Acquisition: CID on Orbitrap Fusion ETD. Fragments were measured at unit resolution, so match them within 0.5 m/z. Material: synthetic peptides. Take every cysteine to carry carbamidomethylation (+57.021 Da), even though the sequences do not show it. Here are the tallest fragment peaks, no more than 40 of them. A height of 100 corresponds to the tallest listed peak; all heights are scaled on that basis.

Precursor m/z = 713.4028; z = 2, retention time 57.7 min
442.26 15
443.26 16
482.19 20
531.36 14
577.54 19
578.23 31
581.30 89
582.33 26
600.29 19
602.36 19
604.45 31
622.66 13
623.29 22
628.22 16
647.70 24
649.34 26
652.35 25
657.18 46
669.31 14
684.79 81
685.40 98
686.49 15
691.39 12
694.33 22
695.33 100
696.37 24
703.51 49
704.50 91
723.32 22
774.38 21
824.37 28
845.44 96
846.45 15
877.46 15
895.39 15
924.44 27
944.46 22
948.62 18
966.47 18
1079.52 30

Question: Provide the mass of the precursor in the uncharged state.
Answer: 1424.791 Da, i.e. (m/z − 1.00728) × 2.

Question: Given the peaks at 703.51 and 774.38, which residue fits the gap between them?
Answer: The residue mass of alanine (A) is 71.04, which matches the gap of 70.87.

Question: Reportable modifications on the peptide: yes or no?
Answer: No, none.

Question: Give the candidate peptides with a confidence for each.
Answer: AEPALVAATAALNTL, high

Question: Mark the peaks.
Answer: y9 at 845.44, p-H2O++ at 704.50, b6 at 581.30, y7 at 703.51, b12 at 1079.52, b9 at 824.37, b6 isotope at 582.33, b7 at 652.35, y10 at 944.46, b8 at 723.32, y8 at 774.38, b5 at 482.19, y6 at 602.36, b11 at 966.47, b10 at 895.39, y4-H2O at 442.26, y9 isotope at 846.45, b10-H2O at 877.46, y5 at 531.36

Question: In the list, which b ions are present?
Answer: b5, b6, b7, b8, b9, b10, b11 and b12.

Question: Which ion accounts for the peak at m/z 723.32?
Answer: The peak at m/z 723.32 is assigned to b8, which represents the first 8 residues (AEPALVAA), charge 1+.